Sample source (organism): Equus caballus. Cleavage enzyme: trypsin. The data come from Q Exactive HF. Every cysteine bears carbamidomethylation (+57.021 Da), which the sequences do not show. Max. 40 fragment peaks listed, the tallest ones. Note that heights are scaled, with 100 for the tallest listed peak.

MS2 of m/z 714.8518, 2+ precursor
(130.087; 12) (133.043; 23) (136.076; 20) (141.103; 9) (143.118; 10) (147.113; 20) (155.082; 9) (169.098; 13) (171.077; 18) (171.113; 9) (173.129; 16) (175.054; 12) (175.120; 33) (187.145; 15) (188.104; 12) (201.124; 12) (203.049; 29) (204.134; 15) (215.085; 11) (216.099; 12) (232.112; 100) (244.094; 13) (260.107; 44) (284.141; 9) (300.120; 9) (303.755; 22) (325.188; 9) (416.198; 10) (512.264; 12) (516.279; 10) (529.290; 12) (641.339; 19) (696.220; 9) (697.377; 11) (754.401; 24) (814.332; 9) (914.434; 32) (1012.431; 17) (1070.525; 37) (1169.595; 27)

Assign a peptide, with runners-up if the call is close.
CVVGVCGPAPWAR (99%)

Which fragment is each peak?
232.112 [a2] | 260.107 [b2] | 1070.525 [y10] | 175.120 [y1] | 914.434 [y8] | 1169.595 [y11] | 754.401 [y7] | 133.043 [a1] | 169.098 [int PA] | 529.290 [y4] | 512.264 [y4-17] | 697.377 [y6] | 416.198 [b4] | 284.141 [int PW] | 141.103 [int PA-28] | 155.082 [int GP]

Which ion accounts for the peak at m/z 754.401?
Peak at m/z 754.401, assigned y7: the last 7 residues (GPAPWAR), charge 1+.

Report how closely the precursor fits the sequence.
Since the calculated m/z is 714.8474, the error works out to +6.2 ppm.

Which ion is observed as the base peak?
Identity of m/z 232.112: a2 - the first 2 residues (CV), charge 1+, minus CO.

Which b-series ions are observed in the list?
b2 and b4.